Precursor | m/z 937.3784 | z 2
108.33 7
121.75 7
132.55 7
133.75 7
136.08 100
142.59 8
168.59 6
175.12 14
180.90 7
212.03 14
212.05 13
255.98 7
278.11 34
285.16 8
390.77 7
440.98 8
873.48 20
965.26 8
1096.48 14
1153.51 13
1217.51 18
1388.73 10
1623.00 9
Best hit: GGYYSEGPAAEM(+15.99)EM(+15.99)GHR
Reliability: 0.60
Identified fragments:
136.08 Y immonium
175.12 y1
278.11 b3
1096.48 y10-CH4SO
1153.51 y11-CH4SO
1217.51 y11

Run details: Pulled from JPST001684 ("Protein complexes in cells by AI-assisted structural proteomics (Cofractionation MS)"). This sample is of Bacillus subtilis subsp. subtilis str. 168 origin. Conditions of this sample: strain: 168. Digestion: trypsin. MS used: Q Exactive.